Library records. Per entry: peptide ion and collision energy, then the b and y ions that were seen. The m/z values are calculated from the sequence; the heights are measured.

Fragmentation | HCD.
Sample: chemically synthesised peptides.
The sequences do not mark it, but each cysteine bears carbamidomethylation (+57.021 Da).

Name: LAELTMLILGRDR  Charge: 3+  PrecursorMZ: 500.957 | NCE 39
175.119, 860 [y1]
185.128, 660 [b2]
252.138, 30 [y4^2]
290.146, 60 [y2]
308.680, 40 [y5^2]
314.171, 190 [b3]
365.222, 70 [y6^2]
421.764, 200 [y7^2]
487.284, 260 [y8^2]
503.268, 70 [y4]
537.808, 610 [y9^2]
594.350, 590 [y10^2]
616.353, 160 [y5]
658.871, 810 [y11^2]
694.390, 1000 [y12^2]
842.521, 90 [y7]
973.561, 40 [y8]

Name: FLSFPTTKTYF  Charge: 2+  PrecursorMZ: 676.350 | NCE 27
166.086, 250 [y1]
261.160, 450 [b2]
329.150, 70 [y2]
348.192, 260 [b3]
429.224, 240 [y7^2]
495.260, 20 [b4]
502.758, 60 [y8^2]
512.279, 20 [b9^2]
558.292, 60 [y4]
659.340, 70 [y5]
693.361, 40 [b6]
760.388, 70 [y6]
857.440, 1000 [y7]
922.503, 30 [b8]
1004.509, 160 [y8]
1023.551, 150 [b9]
1091.541, 460 [y9]
1186.614, 100 [b10]
1204.625, 30 [y10]

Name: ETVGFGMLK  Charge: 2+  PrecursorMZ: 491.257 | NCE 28
147.113, 100 [y1]
231.098, 90 [b2]
260.197, 100 [y2]
376.212, 120 [y7^2]
391.237, 30 [y3]
448.259, 490 [y4]
595.327, 190 [y5]
652.349, 1000 [y6]
751.417, 360 [y7]
852.465, 30 [y8]

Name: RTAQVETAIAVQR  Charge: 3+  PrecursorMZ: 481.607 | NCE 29
175.119, 70 [y1]
229.130, 70 [b4^2]
237.145, 20 [y4^2]
278.664, 50 [b5^2]
293.687, 80 [y5^2]
303.178, 100 [y2]
329.193, 60 [b3]
343.185, 60 [b6^2]
379.730, 20 [y7^2]
393.709, 150 [b7^2]
402.246, 380 [y3]
429.227, 50 [b8^2]
457.252, 470 [b4]
473.283, 1000 [y4]
485.769, 20 [b9^2]
556.320, 390 [b5]
586.367, 570 [y5]
657.404, 230 [y6]
685.363, 230 [b6]
758.452, 310 [y7]
786.410, 110 [b7]
857.448, 260 [b8]
887.495, 60 [y8]
970.532, 20 [b9]
1041.569, 10 [b10]

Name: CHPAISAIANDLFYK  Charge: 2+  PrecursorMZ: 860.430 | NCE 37
147.113, 160 [y1]
298.097, 1000 [b2]
310.176, 190 [y2]
395.150, 60 [b3]
457.245, 140 [y3]
466.187, 110 [b4]
570.329, 80 [y4]
579.271, 30 [b5]
685.356, 30 [y5]
737.340, 60 [b7]
799.398, 70 [y6]
850.424, 90 [b8]
870.436, 120 [y7]
983.520, 20 [y8]
1054.557, 60 [y9]
1141.589, 20 [y10]
1150.531, 80 [b11]
1422.763, 110 [y13]

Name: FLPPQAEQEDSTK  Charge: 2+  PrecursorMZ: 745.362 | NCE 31
147.113, 40 [y1]
248.160, 10 [y2]
261.160, 40 [b2]
335.193, 30 [y3]
566.759, 150 [y10^2]
615.286, 1000 [y11^2]
707.321, 10 [y6]
907.400, 40 [y8]
1035.459, 20 [y9]
1132.512, 110 [y10]
1229.564, 90 [y11]

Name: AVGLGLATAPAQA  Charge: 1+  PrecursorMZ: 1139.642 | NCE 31
218.114, 260 [y2]
228.134, 110 [b3]
289.151, 90 [y3]
341.218, 110 [b4]
386.203, 1000 [y4]
398.240, 120 [b5]
457.241, 250 [y5]
511.324, 170 [b6]
582.361, 100 [b7]
683.409, 110 [b8]
754.446, 100 [b9]

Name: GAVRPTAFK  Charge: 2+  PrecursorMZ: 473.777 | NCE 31
129.066, 40 [b2]
147.113, 680 [y1]
228.134, 20 [b3]
291.672, 20 [b6^2]
294.181, 320 [y2]
327.190, 50 [b7^2]
365.218, 40 [y3]
384.235, 170 [b4]
400.724, 20 [b8^2]
409.748, 40 [y7^2]
445.266, 30 [y8^2]
466.266, 10 [y4]
563.319, 130 [y5]
582.336, 120 [b6]
653.373, 1000 [b7]
719.420, 60 [y6]
800.441, 780 [b8]

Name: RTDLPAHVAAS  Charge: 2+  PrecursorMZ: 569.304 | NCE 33
177.087, 20 [y2]
373.183, 50 [b3]
396.212, 1000 [b7^2]
445.746, 350 [b8^2]
481.264, 330 [b9^2]
484.251, 20 [y5]
486.267, 40 [b4]
516.783, 110 [b10^2]
654.357, 340 [b6]
791.416, 100 [b7]

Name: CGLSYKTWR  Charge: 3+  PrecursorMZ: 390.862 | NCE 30
175.119, 260 [y1]
218.059, 160 [b2]
231.627, 20 [y3^2]
295.674, 150 [y4^2]
331.143, 140 [b3]
361.198, 280 [y2]
377.206, 120 [y5^2]
418.175, 30 [b4]
420.722, 590 [y6^2]
462.246, 1000 [y3]
477.264, 120 [y7^2]
505.775, 230 [y8^2]
590.341, 570 [y4]
753.404, 190 [y5]
840.436, 290 [y6]

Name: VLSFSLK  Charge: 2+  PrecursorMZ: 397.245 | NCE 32
147.113, 290 [y1]
213.160, 190 [b2]
260.197, 320 [y2]
300.192, 20 [b3]
347.229, 370 [y3]
494.297, 140 [y4]
581.329, 1000 [y5]
694.413, 410 [y6]

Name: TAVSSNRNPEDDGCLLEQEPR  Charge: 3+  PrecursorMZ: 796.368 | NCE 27
173.092, 455 [b2]
272.172, 273 [y2]
529.273, 273 [y4]
658.315, 545 [y5]
771.400, 636 [y6]
779.346, 182 [y13^2]
830.411, 273 [b8]
884.484, 273 [y7]
971.440, 182 [y16^2]
1014.956, 273 [y17^2]
1044.514, 91 [y8]
1056.507, 91 [b10]
1058.472, 1000 [y18^2]
1101.536, 91 [y9]
1108.006, 545 [y19^2]
1216.563, 182 [y10]
1286.561, 91 [b12]
1331.590, 182 [y11]